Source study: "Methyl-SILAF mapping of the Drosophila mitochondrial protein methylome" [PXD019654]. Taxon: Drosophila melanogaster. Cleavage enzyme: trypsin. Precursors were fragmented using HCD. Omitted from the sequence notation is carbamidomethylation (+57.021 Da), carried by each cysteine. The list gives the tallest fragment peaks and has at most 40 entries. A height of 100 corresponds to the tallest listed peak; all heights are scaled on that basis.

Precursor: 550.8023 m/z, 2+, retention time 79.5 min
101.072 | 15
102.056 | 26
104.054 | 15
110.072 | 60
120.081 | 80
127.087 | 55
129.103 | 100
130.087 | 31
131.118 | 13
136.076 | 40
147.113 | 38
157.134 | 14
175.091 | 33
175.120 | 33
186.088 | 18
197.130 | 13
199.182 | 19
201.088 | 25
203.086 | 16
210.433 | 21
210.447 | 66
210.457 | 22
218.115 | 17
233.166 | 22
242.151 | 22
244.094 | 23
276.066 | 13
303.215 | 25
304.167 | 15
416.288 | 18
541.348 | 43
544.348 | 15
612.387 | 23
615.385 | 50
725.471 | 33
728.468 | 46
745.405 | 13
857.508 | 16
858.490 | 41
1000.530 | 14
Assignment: GDAELAQGLVK (prob. 0.99)
Formula: C47H81N13O17 | Mass error: +2.5 ppm | Cleavages seen: 6 of 10 | From protein: histidine--tRNA ligase (HisRS, Q8IQX8) | Residues: 525-535 | Order not fixed by the main ion series: G1-A3, G8-V10
What each peak is: 101.07 [immonium Q], 102.06 [immonium E], 129.10 [y1-H2O+], 130.09 [y1-NH3+], 147.11 [y1+], 244.09 [b3+], 416.29 [y4+], 544.35 [y5+], 615.39 [y6+], 728.47 [y7+], 857.51 [y8+]